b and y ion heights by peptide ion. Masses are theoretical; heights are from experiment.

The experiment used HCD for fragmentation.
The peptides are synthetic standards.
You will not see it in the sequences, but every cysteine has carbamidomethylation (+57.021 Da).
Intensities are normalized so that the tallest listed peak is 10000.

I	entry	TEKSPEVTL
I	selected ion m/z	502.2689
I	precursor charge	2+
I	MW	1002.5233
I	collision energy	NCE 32
# peak_mz	norm. int.	Annotation
132.102	8584	y1
231.098	1676	b2
233.150	10000	y2
336.664	869	b6^2
359.193	826	b3
386.198	373	b7^2
446.225	3269	b4
543.277	593	b5
558.313	693	y5
672.320	4370	b6
771.388	4009	b7
872.436	1426	b8

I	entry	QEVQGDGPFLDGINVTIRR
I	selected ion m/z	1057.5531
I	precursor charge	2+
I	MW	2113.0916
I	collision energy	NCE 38
# peak_mz	norm. int.	Annotation
175.119	2808	y1
258.108	1818	b2
357.177	865	b3
522.301	165	y9^2
545.352	193	y4
700.904	274	y12^2
729.415	10000	y13^2
928.569	3462	y8
929.003	287	y17^2

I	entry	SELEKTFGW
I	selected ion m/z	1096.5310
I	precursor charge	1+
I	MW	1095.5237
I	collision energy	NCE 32
# peak_mz	norm. int.	Annotation
217.082	5376	b2
262.119	1354	y2
330.166	7168	b3
459.209	6792	b4
587.304	1919	b5
638.330	5400	y5
688.351	10000	b6
767.372	1443	y6
835.420	2512	b7
880.456	1332	y7
892.441	2427	b8

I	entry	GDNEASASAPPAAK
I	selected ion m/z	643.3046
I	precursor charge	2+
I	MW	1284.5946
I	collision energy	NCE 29
# peak_mz	norm. int.	Annotation
147.113	772	y1
218.150	907	y2
287.099	935	b3
416.141	1842	b4
483.293	10000	y5
487.178	1924	b5
554.330	2739	y6
574.210	1249	b6
641.362	5625	y7
712.399	5142	y8
799.431	9580	y9
870.468	7334	y10

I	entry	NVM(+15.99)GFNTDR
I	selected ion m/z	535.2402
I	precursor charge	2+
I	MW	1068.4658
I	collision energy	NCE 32
# peak_mz	norm. int.	Annotation
175.119	2047	y1
214.119	2561	b2
290.146	376	y2
326.656	108	y5^2
361.154	933	b3
391.194	918	y3
418.175	101	b4
428.685	1214	y7^2
478.219	597	y8^2
505.237	2471	y4
565.244	77	b5
652.305	1666	y5
709.326	10000	y6
856.362	7427	y7
955.430	73	y8

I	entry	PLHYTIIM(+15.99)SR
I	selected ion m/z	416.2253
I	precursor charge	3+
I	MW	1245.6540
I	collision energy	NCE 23
# peak_mz	norm. int.	Annotation
175.119	1125	y1
256.137	348	b4^2
261.639	2427	y4^2
262.151	2700	y2
306.661	3152	b5^2
348.203	1599	b3
363.203	1785	b6^2
409.186	10000	y3
419.745	598	b7^2
493.262	393	b8^2
511.266	1313	b4
518.766	403	y8^2
522.270	6821	y4
575.308	436	y9^2
612.314	3538	b5
635.354	2372	y5
725.398	4216	b6
736.402	372	y6

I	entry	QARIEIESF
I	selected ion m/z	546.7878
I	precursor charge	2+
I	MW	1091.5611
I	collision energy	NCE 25
# peak_mz	norm. int.	Annotation
166.086	5215	y1
200.103	48	b2
253.118	8008	y2
299.669	198	b5^2
356.204	660	b3
356.211	660	b6^2
382.161	568	y3
420.732	1688	b7^2
447.240	44	y7^2
464.248	1642	b8^2
469.288	208	b4
495.245	196	y4
598.331	1908	b5
711.415	3423	b6
840.457	10000	b7
893.473	271	y7
927.489	4004	b8
964.510	72	y8

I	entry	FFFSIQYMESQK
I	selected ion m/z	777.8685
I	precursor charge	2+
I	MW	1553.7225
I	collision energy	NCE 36
# peak_mz	norm. int.	Annotation
147.113	1188	y1
275.171	947	y2
295.144	10000	b2
362.203	5693	y3
442.213	861	b3
457.208	118	y7^2
491.246	3372	y4
529.245	546	b4
622.286	4324	y5
785.350	5112	y6
913.408	2866	y7
1026.492	1349	y8
1113.525	2598	y9
1260.593	1925	y10

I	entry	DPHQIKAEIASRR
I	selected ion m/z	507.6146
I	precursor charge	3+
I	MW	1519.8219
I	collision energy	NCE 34
# peak_mz	norm. int.	Annotation
175.119	3806	y1
213.087	345	b2
245.148	76	y4^2
301.690	2357	y5^2
350.146	472	b3
366.212	210	y6^2
401.730	398	y7^2
418.252	262	y3
465.778	1790	y8^2
478.204	151	b4
489.289	424	y4
522.320	5003	y9^2
552.296	206	b10^2
586.349	10000	y10^2
602.373	236	y5
654.878	2988	y11^2
731.416	158	y6